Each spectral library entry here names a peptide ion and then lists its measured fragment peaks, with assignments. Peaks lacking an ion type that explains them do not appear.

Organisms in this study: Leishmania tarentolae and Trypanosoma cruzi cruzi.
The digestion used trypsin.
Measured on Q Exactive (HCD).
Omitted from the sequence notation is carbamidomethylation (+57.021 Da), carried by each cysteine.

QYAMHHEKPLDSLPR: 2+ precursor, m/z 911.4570
(136.076 | 32.7) [immonium Y]
(255.145 | 17.0) [y2-NH3]
(272.173 | 35.3) [y2]
(363.164 | 18.2) [b3]
(454.276 | 13.6) [y4-H2O]
(472.289 | 100.0) [y4]
(797.452 | 50.2) [y7]
(925.545 | 36.4) [y8]
(1008.439 | 24.2) [b8-NH3]
(1054.590 | 41.5) [y9]
(1191.651 | 59.3) [y10]
Confidence: 0.99

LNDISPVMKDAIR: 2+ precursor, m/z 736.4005
(175.119 | 17.9) [y1]
(183.114 | 13.6) [internal IS-H2O]
(200.140 | 6.0) [a2]
(201.124 | 11.0) [internal IS]
(202.080 | 5.9) [internal ND-CO]
(228.135 | 27.6) [b2]
(229.119 | 6.0) [internal DI]
(230.077 | 12.4) [internal ND]
(326.134 | 8.9) [b3-NH3]
(343.161 | 100.0) [b3]
(359.241 | 14.8) [y3]
(428.250 | 15.0) [a4]
(430.193 | 16.1) [internal NDIS]
(456.246 | 6.2) [b4]
(474.266 | 9.5) [y4]
(543.282 | 7.2) [b5]
(602.359 | 8.6) [y5]
(733.401 | 13.8) [y6]
(929.524 | 84.8) [y8]
(1016.556 | 77.2) [y9]
(1129.634 | 6.9) [y10]
Confidence: 0.99

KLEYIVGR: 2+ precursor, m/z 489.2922
(72.081 | 8.4) [immonium V]
(84.045 | 3.8) [immonium E-H2O]
(84.081 | 100.0) [immonium K-NH3]
(86.097 | 32.9) [immonium L/I]
(101.108 | 11.4) [a1]
(112.087 | 2.8) [immonium R-NH3]
(129.112 | 2.5) [immonium R]
(136.076 | 2.5) [immonium Y]
(158.092 | 2.6) [y1-NH3]
(175.119 | 11.9) [y1]
(214.191 | 2.1) [a2]
(224.175 | 4.6) [b2-H2O]
(225.159 | 4.1) [b2-NH3]
(232.140 | 3.3) [y2]
(242.186 | 3.7) [b2]
(331.207 | 4.9) [y3]
(353.218 | 2.1) [b3-H2O]
(371.227 | 2.6) [b3]
(444.292 | 6.4) [y4]
(590.328 | 3.3) [y5-NH3]
(607.355 | 14.1) [y5]
(718.385 | 2.2) [y6-H2O]
(736.398 | 29.5) [y6]
(849.483 | 19.8) [y7]
Confidence: 0.99